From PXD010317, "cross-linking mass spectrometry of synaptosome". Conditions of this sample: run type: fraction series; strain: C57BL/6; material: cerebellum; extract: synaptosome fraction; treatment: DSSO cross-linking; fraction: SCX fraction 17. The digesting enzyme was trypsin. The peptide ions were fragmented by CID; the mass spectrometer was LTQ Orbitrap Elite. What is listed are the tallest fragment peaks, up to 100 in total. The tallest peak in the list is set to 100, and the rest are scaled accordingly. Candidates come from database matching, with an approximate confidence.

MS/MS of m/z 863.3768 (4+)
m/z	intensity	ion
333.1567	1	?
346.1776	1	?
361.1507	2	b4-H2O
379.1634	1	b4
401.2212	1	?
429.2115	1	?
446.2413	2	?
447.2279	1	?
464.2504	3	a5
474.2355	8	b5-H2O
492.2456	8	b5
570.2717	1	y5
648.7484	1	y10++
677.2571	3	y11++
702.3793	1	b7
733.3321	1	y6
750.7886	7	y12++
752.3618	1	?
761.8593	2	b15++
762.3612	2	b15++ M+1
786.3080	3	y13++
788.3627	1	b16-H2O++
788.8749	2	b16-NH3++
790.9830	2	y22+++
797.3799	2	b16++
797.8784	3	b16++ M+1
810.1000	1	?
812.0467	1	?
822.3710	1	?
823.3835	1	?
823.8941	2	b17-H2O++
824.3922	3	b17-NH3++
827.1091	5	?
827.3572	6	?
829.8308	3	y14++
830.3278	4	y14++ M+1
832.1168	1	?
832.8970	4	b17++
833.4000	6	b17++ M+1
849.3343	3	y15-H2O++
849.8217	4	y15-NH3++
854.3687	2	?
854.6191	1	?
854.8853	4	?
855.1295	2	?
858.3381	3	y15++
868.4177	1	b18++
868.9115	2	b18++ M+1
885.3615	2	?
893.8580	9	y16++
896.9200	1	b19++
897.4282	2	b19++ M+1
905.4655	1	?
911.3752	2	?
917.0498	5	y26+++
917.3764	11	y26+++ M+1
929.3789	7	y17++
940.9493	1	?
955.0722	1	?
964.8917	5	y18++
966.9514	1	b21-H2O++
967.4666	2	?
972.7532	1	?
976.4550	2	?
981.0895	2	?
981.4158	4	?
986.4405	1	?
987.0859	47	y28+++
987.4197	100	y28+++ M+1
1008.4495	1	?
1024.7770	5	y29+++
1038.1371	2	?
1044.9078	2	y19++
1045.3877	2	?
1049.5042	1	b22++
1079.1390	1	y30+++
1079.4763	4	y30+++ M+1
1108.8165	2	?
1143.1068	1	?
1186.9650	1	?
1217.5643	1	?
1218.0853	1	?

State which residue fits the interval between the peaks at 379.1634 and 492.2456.
The step is 113.0822; leucine or isoleucine (L/I) has residue mass 113.0841 and matches it.

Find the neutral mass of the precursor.
Subtract 1.00728 from the m/z and multiply the result by 4: 3449.478 Da.

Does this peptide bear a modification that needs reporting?
Yes, modified as follows: carbamidomethylation on C15, carbamidomethylation on C25 and carbamidomethylation on C27.

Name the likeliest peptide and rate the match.
AGSYLPLPHGSPNAC(+57.02)AAAGSAFGNC(+57.02)EC(+57.02)YGHSNR
Confidence: firm, 99%

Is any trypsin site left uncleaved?
Missed sites: 0.

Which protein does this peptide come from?
Isoform 2A of Netrin-G2 (Ntng2, Q8R4F1-2), residues 330 to 362.